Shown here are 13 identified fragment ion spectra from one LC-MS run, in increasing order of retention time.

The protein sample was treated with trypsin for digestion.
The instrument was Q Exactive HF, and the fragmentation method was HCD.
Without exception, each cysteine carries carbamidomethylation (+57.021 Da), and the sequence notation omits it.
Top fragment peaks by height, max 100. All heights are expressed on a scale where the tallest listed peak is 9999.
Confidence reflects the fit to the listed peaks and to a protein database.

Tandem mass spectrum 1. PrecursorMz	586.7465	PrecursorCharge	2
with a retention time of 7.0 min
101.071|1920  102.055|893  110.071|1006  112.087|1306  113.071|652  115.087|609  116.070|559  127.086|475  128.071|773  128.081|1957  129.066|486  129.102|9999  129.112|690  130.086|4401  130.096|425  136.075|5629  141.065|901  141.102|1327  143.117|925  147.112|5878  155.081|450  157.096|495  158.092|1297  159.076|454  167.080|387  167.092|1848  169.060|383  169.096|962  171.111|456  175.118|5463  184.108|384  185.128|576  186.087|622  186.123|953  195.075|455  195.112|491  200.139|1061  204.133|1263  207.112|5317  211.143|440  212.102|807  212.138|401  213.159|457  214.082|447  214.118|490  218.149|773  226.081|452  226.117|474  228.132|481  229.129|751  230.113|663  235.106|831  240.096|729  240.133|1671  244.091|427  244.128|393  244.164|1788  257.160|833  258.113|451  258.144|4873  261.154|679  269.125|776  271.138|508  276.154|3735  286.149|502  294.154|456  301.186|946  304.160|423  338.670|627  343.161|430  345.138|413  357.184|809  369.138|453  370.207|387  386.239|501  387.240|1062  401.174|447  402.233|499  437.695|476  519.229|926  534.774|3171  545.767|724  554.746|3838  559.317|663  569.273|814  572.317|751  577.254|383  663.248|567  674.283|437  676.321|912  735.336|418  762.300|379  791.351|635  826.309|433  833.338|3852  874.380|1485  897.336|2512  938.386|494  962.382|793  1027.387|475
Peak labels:
147.112 y1
276.154 y2
676.321 y5
791.351 y6
938.386 y7
235.106 b2
897.336 b7
129.102 y1-H2O
130.086 y1-NH3
258.144 y2-H2O
833.338 b7-CH4SO
962.382 b8-CH4SO
207.112 a2
554.746 parent-CH4SO^2
401.174 internal-DRE
102.055 immonium E
112.087 immonium R-NH3
129.112 immonium R
136.075 immonium Y
Putative IDs:
#1 AYM(+15.99)DREDEK (98%)
Matched intensity: 47% | Bond coverage: 5 of 8 | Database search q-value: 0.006 | Measured neutral mass: 1171.478 Da

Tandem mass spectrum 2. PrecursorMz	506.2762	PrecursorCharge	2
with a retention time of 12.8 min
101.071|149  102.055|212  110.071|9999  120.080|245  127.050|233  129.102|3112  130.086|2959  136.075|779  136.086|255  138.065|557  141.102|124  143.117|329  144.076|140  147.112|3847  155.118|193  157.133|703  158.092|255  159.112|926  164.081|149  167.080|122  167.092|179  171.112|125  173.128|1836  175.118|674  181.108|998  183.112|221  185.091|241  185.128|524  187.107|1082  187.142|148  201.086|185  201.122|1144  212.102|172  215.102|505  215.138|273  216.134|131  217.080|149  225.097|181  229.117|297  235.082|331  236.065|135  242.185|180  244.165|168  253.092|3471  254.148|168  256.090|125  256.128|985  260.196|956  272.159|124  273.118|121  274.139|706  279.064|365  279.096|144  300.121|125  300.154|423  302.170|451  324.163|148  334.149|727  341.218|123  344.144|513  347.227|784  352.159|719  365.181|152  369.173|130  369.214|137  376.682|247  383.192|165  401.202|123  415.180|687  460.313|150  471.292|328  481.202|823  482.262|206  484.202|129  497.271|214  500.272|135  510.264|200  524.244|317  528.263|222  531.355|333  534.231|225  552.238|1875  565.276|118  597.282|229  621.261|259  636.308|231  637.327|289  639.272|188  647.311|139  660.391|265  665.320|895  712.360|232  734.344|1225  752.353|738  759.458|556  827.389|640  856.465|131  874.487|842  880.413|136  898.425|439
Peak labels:
147.112 y1
260.196 y2
347.227 y3
460.313 y4
660.391 y6
759.458 y7
874.487 y8
253.092 b2
352.159 b3
481.202 b4
552.238 b5
665.320 b6
752.353 b7
376.682 b7^2
129.102 y1-H2O
130.086 y1-NH3
242.185 y2-H2O
856.465 y8-H2O
235.082 b2-H2O
334.149 b3-H2O
534.231 b5-H2O
647.311 b6-H2O
734.344 b7-H2O
225.097 a2
324.163 a3
524.244 a5
637.327 a6
497.271 parent-H2O^2
157.133 internal-AL-CO
173.128 internal-LS-CO
183.112 internal-LS-H2O
185.128 internal-AL
187.107 internal-DV-CO
201.086 internal-EA
201.122 internal-LS
215.102 internal-DV
229.117 internal-VE
254.148 internal-ALS-H2O
272.159 internal-ALS
300.154 internal-VEA
344.144 internal-DVE
401.202 internal-EALS
415.180 internal-DVEA
102.055 immonium E
110.071 immonium H
Putative IDs:
#1 HDVEALSIK (99%)
Matched intensity: 74% | Bond coverage: 8 of 8 | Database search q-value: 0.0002 | Measured neutral mass: 1010.538 Da

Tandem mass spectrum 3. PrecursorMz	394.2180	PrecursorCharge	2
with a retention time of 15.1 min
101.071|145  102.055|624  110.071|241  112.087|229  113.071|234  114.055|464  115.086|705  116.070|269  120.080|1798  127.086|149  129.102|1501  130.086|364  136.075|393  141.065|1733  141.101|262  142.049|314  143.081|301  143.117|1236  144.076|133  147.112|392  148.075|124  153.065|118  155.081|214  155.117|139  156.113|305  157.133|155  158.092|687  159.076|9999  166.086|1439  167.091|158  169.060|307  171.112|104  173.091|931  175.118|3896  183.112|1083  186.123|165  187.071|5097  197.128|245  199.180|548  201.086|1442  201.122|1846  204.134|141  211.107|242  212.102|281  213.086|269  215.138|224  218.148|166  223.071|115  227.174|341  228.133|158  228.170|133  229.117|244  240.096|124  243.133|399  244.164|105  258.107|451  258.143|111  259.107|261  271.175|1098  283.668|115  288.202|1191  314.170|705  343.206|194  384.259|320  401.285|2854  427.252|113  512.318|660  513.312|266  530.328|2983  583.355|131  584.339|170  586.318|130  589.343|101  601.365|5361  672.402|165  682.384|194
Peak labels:
175.118 y1
288.202 y2
401.285 y3
530.328 y4
601.365 y5
672.402 y6
187.071 b2
258.107 b3
158.092 y1-NH3
271.175 y2-NH3
384.259 y3-NH3
512.318 y4-H2O
583.355 y5-H2O
584.339 y5-NH3
169.060 b2-H2O
240.096 b3-H2O
159.076 a2
115.086 internal-AA-CO
143.081 internal-AA
173.091 internal-AE-CO
199.180 internal-LL-CO
201.086 internal-AE
215.138 internal-EL-CO
227.174 internal-LL
243.133 internal-EL
314.170 internal-AEL
427.252 internal-AELL
102.055 immonium E
112.087 immonium R-NH3
Putative IDs:
#1 DAAELLR (95%)
Matched intensity: 69% | Bond coverage: 6 of 6 | Measured neutral mass: 786.421 Da

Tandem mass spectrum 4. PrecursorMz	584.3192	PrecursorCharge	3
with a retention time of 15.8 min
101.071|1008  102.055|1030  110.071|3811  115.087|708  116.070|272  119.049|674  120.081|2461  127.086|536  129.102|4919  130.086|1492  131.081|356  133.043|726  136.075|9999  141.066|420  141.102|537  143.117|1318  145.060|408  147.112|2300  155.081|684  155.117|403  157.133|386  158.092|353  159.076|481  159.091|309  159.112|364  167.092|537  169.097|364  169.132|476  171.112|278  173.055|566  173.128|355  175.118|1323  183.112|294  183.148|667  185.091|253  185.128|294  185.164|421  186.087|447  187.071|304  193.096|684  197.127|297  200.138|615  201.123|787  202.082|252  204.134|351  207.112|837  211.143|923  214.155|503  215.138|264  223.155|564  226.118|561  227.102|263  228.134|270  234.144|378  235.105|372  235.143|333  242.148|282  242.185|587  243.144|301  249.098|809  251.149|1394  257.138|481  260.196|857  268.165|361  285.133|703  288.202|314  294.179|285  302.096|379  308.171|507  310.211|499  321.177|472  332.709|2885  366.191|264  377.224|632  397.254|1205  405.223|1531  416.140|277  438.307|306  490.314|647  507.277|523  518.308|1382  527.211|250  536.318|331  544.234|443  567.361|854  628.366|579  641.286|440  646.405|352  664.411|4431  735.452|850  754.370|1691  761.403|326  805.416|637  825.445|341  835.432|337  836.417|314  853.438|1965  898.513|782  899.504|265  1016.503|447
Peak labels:
147.112 y1
260.196 y2
397.254 y3
567.361 y5
664.411 y6
332.709 y6^2
735.452 y7
898.513 y8
173.055 b2
302.096 b3
416.140 b4
544.234 b5
641.286 b6
754.370 b7
853.438 b8
1016.503 b9
129.102 y1-H2O
130.086 y1-NH3
242.185 y2-H2O
527.211 b5-NH3
835.432 b8-H2O
836.417 b8-NH3
145.060 a2
825.445 a8
127.086 internal-PG-CO
141.102 internal-AP-CO
143.117 internal-GL-CO
155.081 internal-PG
159.076 internal-GE-CO
169.097 internal-AP
171.112 internal-GL
183.148 internal-PL-CO
187.071 internal-GE
207.112 internal-YA-CO
211.143 internal-PL
223.155 internal-LH-CO
226.118 internal-APG
235.105 internal-YA
243.144 internal-NK
251.149 internal-LH
268.165 internal-PGL
308.171 internal-GLH
310.211 internal-PLV
405.223 internal-PGLH
438.307 internal-KPLV
518.308 internal-PGLHL
102.055 immonium E
110.071 immonium H
136.075 immonium Y
Putative IDs:
#1 DGENKPLVYAPGLHLK (99%)
Matched intensity: 69% | Bond coverage: 13 of 15 | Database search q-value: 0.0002 | Measured neutral mass: 1749.936 Da

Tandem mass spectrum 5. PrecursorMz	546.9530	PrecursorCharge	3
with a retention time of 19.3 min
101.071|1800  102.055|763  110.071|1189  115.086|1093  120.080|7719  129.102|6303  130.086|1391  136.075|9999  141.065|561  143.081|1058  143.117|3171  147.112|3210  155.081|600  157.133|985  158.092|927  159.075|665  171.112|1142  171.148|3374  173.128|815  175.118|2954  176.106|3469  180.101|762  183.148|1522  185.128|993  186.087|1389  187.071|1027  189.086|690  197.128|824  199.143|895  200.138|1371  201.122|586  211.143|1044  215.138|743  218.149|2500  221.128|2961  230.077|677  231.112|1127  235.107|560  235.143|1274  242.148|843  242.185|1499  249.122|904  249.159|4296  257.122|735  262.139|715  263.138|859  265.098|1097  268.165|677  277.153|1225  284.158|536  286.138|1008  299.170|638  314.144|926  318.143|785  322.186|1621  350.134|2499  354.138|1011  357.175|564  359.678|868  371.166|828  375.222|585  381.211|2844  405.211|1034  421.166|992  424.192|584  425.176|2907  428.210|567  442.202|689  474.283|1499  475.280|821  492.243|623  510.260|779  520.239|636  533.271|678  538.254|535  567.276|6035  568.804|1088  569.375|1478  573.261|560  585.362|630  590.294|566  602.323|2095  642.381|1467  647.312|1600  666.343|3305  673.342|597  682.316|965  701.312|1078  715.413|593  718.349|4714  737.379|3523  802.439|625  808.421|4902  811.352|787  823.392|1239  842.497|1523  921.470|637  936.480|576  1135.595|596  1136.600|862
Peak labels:
147.112 y1
218.149 y2
381.211 y3
510.260 y4
567.276 y5
666.343 y6
737.379 y7
808.421 y8
277.153 b2
405.211 b3
533.271 b5
647.312 b6
718.349 b7
129.102 y1-H2O
130.086 y1-NH3
200.138 y2-H2O
201.122 y2-NH3
492.243 y4-H2O
673.342 y14-NH3^2
249.159 a2
242.148 internal-AAV
257.122 internal-QGA
286.138 internal-VGE
299.170 internal-IQG
314.144 internal-GANA
350.134 internal-GEY
357.175 internal-AVGE
371.166 internal-QGAN
101.071 immonium Q
102.055 immonium E
136.075 immonium Y
Putative IDs:
#1 YIQGANALAAVGEYAK (99%)
Matched intensity: 46% | Bond coverage: 13 of 15 | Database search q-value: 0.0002 | Measured neutral mass: 1637.837 Da

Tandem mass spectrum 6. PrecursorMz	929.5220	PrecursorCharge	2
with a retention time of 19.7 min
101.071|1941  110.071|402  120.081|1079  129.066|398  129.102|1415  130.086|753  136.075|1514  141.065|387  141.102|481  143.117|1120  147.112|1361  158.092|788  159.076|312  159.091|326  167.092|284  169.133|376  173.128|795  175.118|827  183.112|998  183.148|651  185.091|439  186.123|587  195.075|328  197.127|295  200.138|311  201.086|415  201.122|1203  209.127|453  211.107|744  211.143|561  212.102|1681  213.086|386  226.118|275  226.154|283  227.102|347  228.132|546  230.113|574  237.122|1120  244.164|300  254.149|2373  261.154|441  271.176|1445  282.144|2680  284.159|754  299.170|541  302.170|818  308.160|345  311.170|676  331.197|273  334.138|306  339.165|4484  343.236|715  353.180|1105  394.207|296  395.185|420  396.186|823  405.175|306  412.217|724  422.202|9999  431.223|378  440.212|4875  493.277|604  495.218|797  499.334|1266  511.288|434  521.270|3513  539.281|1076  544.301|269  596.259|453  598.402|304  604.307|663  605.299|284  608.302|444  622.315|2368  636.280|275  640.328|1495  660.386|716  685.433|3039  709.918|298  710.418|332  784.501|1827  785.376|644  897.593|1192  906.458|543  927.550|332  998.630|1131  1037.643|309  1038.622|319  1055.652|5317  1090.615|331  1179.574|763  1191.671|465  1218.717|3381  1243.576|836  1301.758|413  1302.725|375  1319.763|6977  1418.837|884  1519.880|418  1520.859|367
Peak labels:
147.112 y1
343.236 y3
499.334 y4
598.402 y5
685.433 y6
784.501 y7
897.593 y8
998.630 y9
1055.652 y10
1218.717 y11
1319.763 y12
660.386 y12^2
1418.837 y13
709.918 y13^2
1519.880 y14
211.107 b2
339.165 b3
440.212 b4
539.281 b5
640.328 b6
129.102 y1-H2O
130.086 y1-NH3
1037.643 y10-H2O
1038.622 y10-NH3
1301.758 y12-H2O
422.202 b4-H2O
521.270 b5-H2O
622.315 b6-H2O
785.376 b7-H2O
183.112 a2
311.170 a3
412.217 a4
511.288 a5
141.065 internal-GT-H2O
159.076 internal-GT
169.133 internal-PV-CO
173.128 internal-TV-CO
197.127 internal-PV
200.138 internal-VQ-CO
201.122 internal-TV
212.102 internal-QT-H2O
228.132 internal-VQ
230.113 internal-QT
284.159 internal-TVT-H2O
302.170 internal-TVT
101.071 immonium Q
136.075 immonium Y
710.418 y13^2 13C
Putative IDs:
#1 (-17.03)-QVQTVTYGTLVSVRPVK (99%)
Matched intensity: 71% | Bond coverage: 14 of 16 | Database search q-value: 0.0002 | Measured neutral mass: 1857.029 Da

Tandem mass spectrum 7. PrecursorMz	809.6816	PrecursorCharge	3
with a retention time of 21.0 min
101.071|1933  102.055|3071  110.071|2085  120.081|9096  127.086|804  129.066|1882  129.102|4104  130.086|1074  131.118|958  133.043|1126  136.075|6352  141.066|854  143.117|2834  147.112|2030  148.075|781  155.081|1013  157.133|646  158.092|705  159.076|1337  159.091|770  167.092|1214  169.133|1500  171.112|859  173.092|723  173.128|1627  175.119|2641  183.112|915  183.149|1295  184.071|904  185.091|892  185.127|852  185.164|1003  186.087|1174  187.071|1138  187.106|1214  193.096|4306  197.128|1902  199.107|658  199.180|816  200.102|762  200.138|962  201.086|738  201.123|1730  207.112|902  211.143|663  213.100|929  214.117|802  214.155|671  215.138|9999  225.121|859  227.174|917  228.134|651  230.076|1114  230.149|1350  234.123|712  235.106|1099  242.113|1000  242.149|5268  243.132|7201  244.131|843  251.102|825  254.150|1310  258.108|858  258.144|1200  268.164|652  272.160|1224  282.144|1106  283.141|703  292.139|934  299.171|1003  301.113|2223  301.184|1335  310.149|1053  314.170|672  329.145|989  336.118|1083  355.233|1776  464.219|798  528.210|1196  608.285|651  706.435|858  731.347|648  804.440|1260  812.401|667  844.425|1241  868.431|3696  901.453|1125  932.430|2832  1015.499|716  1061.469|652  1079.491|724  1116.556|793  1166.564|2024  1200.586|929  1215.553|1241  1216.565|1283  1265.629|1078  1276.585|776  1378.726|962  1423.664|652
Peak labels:
147.112 y1
528.210 y4
932.430 y8
1079.491 y9
243.132 b2
314.170 b3
129.102 y1-H2O
130.086 y1-NH3
230.149 y2-CH4SO
464.219 y4-CH4SO
868.431 y8-CH4SO
1015.499 y9-CH4SO
225.121 b2-H2O
215.138 a2
186.087 internal-AGG
230.076 internal-GGD
258.108 internal-EAG
292.139 internal-PGH
301.113 internal-AGGD
336.118 internal-GDY
102.055 immonium E
110.071 immonium H
120.081 immonium F
133.043 immonium C(cam)
136.075 immonium Y
Putative IDs:
#1 LEAGGDYSFFCTFPGHISM(+15.99)M(+15.99)K (90%)
Matched intensity: 43% | Bond coverage: 6 of 20 | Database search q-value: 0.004 | Measured neutral mass: 2426.023 Da

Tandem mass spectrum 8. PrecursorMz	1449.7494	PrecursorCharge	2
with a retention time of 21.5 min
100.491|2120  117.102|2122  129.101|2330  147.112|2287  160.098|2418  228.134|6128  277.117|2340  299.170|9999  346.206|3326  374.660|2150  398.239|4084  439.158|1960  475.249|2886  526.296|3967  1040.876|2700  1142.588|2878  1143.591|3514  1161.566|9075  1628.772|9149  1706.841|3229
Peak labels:
147.112 y1
346.206 y3
475.249 y4
1161.566 y10
228.134 b2
299.170 b3
398.239 b4
526.296 b5
1142.588 b11
129.101 y1-H2O
277.117 internal-FE
1143.591 b11 13C
Putative IDs:
#1 VQAVQQFGGNIKPEQLPAELFEEQAK (90%)
Matched intensity: 67% | Bond coverage: 9 of 25 | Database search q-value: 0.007 | Measured neutral mass: 2897.484 Da

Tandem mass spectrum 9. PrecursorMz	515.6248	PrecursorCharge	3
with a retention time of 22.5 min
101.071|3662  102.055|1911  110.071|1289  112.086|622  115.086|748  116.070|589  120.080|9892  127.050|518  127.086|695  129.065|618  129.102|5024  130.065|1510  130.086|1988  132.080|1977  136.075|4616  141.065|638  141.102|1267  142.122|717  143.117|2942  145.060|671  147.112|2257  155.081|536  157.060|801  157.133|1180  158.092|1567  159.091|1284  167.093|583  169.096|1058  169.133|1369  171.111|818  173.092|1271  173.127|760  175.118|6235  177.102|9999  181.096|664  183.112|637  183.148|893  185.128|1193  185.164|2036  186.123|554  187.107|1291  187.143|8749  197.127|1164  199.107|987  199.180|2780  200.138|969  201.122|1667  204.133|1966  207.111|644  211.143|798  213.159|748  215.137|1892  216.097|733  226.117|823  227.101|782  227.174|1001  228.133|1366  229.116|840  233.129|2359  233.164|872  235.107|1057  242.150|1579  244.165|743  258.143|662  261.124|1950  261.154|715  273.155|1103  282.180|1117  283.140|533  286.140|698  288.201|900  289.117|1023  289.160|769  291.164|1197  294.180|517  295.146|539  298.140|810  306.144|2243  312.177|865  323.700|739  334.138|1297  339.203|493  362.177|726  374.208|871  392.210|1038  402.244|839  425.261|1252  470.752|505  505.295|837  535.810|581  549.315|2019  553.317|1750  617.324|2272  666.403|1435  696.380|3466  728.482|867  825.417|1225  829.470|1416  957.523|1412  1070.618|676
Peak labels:
175.118 y1
312.177 y2
425.261 y3
553.317 y4
666.403 y5
829.470 y6
957.523 y7
1070.618 y8
535.810 y8^2
215.137 b2
362.177 b3
158.092 y1-NH3
295.146 y2-NH3
470.752 y7-NH3^2
197.127 b2-H2O
187.143 a2
374.208 internal-IM(+15.99)L
101.071 immonium Q
110.071 immonium H
112.086 immonium R-NH3
136.075 immonium Y
Putative IDs:
#1 TIM(+15.99)LLQYLQIHR (99%)
Matched intensity: 27% | Bond coverage: 10 of 11 | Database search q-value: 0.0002 | Measured neutral mass: 1543.853 Da

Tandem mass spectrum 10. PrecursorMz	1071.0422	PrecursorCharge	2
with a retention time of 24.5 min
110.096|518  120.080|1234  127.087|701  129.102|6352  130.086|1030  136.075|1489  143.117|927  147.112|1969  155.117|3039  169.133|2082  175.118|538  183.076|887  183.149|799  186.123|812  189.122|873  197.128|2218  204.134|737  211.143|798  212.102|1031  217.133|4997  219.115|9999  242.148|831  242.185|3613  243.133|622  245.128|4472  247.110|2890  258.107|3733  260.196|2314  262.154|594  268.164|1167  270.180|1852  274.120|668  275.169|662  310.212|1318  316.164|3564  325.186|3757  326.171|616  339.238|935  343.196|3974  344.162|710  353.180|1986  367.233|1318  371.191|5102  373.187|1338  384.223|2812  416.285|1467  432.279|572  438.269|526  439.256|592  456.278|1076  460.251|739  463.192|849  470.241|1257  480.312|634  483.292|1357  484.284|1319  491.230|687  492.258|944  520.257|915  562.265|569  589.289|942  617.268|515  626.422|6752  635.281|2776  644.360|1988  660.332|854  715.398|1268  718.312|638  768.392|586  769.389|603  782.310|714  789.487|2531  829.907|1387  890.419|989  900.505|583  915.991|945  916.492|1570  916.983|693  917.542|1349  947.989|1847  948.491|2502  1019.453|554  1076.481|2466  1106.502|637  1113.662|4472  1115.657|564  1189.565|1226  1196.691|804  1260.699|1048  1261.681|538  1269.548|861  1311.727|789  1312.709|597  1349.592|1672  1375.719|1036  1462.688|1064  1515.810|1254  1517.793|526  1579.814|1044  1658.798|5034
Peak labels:
147.112 y1
260.196 y2
416.285 y4
626.422 y6
789.487 y7
917.542 y8
1113.662 y10
1579.814 y14
947.989 y17^2
247.110 b2
344.162 b3
491.230 b4
562.265 b5
129.102 y1-H2O
130.086 y1-NH3
242.185 y2-H2O
219.115 a2
316.164 a3
268.164 internal-PLG
270.180 internal-LGV
325.186 internal-PVQ
367.233 internal-PLGV
373.187 internal-PFAG
120.080 immonium F
136.075 immonium Y
948.491 y17^2 13C
Putative IDs:
#1 M(+15.99)VPFAGYDMPVQYPLGVLK (99%)
Matched intensity: 41% | Bond coverage: 11 of 18 | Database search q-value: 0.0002 | Measured neutral mass: 2140.070 Da

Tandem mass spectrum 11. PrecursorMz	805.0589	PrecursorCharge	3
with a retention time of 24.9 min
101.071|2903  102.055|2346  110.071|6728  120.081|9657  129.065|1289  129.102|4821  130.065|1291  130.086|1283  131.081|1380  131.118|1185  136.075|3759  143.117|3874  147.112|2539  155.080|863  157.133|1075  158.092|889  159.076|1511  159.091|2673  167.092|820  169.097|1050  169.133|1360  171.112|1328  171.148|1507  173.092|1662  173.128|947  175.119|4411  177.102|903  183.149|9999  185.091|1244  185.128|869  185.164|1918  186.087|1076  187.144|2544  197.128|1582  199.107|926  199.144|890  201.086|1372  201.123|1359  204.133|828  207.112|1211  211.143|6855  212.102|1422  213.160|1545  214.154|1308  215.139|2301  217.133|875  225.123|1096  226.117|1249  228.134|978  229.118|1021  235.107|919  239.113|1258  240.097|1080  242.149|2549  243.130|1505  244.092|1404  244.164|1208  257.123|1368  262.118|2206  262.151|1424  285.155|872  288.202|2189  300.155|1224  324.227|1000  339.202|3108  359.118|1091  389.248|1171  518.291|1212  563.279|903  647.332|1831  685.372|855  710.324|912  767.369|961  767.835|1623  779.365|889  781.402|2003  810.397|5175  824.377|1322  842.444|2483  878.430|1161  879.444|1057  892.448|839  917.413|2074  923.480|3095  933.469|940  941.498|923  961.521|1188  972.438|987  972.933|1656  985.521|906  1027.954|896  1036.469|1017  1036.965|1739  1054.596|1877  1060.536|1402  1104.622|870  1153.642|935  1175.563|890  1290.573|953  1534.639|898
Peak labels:
175.119 y1
288.202 y2
389.248 y3
518.291 y4
647.332 y5
810.397 y6
923.480 y7
1060.536 y8
1175.563 y9
710.324 y11^2
767.835 y12^2
824.377 y13^2
917.413 y14^2
211.143 b2
324.227 b3
158.092 y1-NH3
972.438 y15-H2O^2
972.933 y15-NH3^2
1036.469 y16-H2O^2
1036.965 y16-NH3^2
183.149 a2
339.202 internal-PIQ
101.071 immonium Q
102.055 immonium E
110.071 immonium H
136.075 immonium Y
159.091 immonium W
Putative IDs:
#1 LPIQQWLDEDDHLYEETLR (99%)
Matched intensity: 40% | Bond coverage: 15 of 18 | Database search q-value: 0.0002 | Measured neutral mass: 2412.155 Da

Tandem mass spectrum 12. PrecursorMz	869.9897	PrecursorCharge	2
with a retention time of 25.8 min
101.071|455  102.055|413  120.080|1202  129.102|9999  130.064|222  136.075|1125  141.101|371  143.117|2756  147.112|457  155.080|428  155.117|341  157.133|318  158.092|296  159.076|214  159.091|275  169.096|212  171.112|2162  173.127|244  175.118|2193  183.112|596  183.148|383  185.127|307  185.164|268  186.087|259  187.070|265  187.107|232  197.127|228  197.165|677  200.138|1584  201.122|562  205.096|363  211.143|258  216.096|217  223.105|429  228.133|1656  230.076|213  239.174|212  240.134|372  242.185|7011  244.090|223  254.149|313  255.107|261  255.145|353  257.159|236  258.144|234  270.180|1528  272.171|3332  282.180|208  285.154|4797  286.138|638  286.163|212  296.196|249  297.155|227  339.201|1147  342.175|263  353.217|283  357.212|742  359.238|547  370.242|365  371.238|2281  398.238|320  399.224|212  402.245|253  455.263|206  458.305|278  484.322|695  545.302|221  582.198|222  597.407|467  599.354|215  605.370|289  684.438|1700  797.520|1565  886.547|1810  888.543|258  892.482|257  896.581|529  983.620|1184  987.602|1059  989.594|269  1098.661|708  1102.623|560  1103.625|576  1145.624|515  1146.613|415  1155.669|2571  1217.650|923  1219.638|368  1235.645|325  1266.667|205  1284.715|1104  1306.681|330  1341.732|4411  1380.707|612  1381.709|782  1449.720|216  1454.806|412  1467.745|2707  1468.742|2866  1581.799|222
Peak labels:
175.118 y1
272.171 y2
371.238 y3
484.322 y4
597.407 y5
684.438 y6
797.520 y7
896.581 y8
983.620 y9
1155.669 y11
1284.715 y12
1341.732 y13
1454.806 y14
171.112 b2
285.154 b3
398.238 b4
455.263 b5
158.092 y1-NH3
255.145 y2-NH3
143.117 a2
257.159 a3
370.242 a4
244.090 internal-GEG
102.055 immonium E
Putative IDs:
#1 GINLGEGDSVISLIVPR (99%)
Matched intensity: 38% | Bond coverage: 14 of 16 | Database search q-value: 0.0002 | Measured neutral mass: 1737.965 Da

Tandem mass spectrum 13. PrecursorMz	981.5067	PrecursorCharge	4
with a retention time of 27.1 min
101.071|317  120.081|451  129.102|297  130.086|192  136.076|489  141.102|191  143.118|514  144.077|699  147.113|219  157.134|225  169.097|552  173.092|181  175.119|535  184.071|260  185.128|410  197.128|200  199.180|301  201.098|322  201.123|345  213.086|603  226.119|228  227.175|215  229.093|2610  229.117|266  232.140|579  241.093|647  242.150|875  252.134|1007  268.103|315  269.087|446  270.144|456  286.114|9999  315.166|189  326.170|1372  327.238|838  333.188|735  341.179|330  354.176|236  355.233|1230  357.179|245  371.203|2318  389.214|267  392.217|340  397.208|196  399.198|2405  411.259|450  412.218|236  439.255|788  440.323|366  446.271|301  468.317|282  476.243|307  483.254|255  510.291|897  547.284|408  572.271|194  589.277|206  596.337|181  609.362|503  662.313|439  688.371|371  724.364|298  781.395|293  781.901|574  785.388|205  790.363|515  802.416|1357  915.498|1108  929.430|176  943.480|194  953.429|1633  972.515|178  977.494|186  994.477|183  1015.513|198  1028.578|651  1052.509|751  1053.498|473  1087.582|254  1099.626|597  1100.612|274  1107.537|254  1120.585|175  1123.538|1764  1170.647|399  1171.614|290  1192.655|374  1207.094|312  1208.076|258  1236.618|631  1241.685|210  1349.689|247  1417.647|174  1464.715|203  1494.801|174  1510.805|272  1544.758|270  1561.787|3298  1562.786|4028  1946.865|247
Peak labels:
175.119 y1
232.140 y2
333.188 y3
446.271 y4
688.371 y6
802.416 y7
915.498 y8
1028.578 y9
1099.626 y10
1170.647 y11
1241.685 y12
185.128 b2
242.150 b3
355.233 b4
468.317 b5
1207.094 b22^2
785.388 y7-NH3
977.494 b18-H2O^2
157.134 a2
327.238 a4
440.323 a5
101.071 immonium Q
120.081 immonium F
136.076 immonium Y
Putative IDs:
#1 LAGILPDSFYQQATHEISLEQAPATAAALLNNQITGR (90%)
Matched intensity: 20% | Bond coverage: 16 of 36 | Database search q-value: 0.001 | Measured neutral mass: 3921.998 Da